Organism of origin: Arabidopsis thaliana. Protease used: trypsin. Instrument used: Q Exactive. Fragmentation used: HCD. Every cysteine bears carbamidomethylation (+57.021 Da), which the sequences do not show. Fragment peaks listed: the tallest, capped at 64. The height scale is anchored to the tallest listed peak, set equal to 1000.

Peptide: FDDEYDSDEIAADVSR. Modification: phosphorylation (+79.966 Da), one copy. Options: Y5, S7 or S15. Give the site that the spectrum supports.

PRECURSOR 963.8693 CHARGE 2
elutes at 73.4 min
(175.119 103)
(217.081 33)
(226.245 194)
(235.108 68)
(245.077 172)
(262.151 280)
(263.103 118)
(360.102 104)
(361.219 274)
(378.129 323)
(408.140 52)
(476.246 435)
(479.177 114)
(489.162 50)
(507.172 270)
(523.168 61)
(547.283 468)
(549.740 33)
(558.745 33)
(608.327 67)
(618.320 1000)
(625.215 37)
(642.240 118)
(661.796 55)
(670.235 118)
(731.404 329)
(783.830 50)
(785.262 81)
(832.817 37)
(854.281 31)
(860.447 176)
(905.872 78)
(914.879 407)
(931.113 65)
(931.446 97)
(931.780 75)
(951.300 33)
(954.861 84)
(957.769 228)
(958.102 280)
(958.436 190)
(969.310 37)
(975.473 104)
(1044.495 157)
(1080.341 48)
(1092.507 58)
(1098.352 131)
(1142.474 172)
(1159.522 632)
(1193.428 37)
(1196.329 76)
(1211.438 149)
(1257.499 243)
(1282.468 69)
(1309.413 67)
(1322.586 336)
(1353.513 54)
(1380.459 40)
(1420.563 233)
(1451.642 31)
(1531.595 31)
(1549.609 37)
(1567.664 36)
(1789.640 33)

The modification is located at S7, i.e. FDDEYDS[Phospho]DEIAADVSR. Ion evidence (b5 at 670.235, y10 at 1142.474 and y11 at 1257.499) fits S7, not Y5. The signal assigned to y4 at 476.246, y5 at 547.283 and y6 at 618.320 is compatible with S7 and not with S15.

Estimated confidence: 99%
Marked peaks:
175.119,y1
262.151,y2
361.219,y3
476.246,y4
547.283,y5
618.320,y6
731.404,y7
860.447,y8
975.473,y9
1142.474,y10
1257.499,y11
1420.563,y12
1549.609,y13
832.817,y14^2+
263.103,b2
378.129,b3
507.172,b4
670.235,b5
785.262,b6
1196.329,b9
1309.413,b10
1380.459,b11
1044.495,y10-H3PO4
1159.522,y11-H3PO4
1322.586,y12-H3PO4
661.796,y12-H3PO4^2+
1531.595,y13-H2O
783.830,y14-H3PO4^2+
489.162,b4-H2O
854.281,b7-H3PO4
969.310,b8-H3PO4
1098.352,b9-H3PO4
1211.438,b10-H3PO4
1282.468,b11-H3PO4
1353.513,b12-H3PO4
235.108,a2
479.177,a4
642.240,a5
914.879,parent-H3PO4^2+
954.861,parent-H2O^2+
217.081,internal-DE-CO
245.077,internal-DE
360.102,internal-DDE
408.140,internal-DEY
523.168,internal-DDEY